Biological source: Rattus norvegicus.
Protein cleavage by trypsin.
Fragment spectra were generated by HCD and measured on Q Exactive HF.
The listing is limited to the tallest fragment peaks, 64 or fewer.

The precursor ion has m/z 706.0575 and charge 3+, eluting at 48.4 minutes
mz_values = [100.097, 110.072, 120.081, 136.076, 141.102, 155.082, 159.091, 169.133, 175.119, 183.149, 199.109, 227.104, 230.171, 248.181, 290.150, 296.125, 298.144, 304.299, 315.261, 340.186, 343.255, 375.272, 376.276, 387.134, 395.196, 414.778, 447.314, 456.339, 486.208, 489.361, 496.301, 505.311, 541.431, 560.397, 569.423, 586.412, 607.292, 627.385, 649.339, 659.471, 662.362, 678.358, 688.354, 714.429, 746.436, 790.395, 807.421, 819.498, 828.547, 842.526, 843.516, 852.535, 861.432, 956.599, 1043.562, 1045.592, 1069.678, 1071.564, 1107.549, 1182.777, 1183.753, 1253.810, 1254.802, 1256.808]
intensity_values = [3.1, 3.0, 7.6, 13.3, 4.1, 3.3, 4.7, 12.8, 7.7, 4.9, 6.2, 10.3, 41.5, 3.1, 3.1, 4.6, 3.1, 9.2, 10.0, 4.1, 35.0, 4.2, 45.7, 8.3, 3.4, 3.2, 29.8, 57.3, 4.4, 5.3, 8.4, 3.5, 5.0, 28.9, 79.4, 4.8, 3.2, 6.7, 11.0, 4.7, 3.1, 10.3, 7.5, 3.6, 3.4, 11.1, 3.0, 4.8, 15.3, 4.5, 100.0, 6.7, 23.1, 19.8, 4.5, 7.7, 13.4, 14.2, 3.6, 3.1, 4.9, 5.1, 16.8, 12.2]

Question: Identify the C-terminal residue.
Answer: Lysine, i.e. K.

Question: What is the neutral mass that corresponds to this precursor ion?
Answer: The value is 2115.151 Da, the product of (m/z − 1.00728) and 3.

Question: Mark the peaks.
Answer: 159.091 (imm(W)), 230.171 (whole tag), 340.186 (internal LPE), 376.276 (y1+), 387.134 (internal PEC(cam)), 447.314 (y2+), 560.397 (y3+), 659.471 (y4+), 819.498 (y5+), 861.432 (b6+), 1045.592 (y7+), 1071.564 (b8+)

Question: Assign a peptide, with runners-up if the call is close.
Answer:
- (tmt)-GVSWSDPLPEC(cam)VIAK(tmt)	99%

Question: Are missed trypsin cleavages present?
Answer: Missed cleavages: none.

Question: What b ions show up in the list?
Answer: b6 and b8.